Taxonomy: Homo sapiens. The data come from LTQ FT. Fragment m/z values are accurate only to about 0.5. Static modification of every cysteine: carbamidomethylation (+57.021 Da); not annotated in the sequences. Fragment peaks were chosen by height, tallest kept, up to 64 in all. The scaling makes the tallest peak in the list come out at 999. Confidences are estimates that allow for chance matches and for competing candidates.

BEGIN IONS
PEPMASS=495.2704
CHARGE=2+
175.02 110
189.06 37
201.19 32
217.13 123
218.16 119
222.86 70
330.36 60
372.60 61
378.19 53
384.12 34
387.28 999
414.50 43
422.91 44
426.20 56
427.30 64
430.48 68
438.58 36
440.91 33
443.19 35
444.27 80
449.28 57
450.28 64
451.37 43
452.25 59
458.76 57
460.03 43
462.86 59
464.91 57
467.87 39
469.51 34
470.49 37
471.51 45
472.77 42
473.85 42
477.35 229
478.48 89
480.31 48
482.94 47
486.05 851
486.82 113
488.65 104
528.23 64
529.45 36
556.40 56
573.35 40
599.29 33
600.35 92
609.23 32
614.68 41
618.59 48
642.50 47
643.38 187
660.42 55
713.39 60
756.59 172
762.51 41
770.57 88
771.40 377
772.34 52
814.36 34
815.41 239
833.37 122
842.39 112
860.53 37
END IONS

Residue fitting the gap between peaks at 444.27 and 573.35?
Subtraction gives 129.08, which matches the residue mass of glutamate (E) (129.04).

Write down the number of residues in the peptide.
It has 8 residues.

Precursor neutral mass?
Applying (m/z − 1.00728) × 2 yields 988.526 Da.

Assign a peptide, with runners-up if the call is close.
SEISELRR (0.90); GCLIRNTR (0.05)

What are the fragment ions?
387.28 y_6++; 486.05 precursor-H2O++; 815.41 b_7; 643.38 y_5-NH3; 217.13 b_2; 175.02 y_1; 444.27 y_3; 427.30 y_3-NH3; 528.23 b_5-H2O; 556.40 y_4-NH3; 660.42 y_5; 573.35 y_4; 189.06 a_2

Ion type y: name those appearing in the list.
y1, y3, y4, y5 and y6.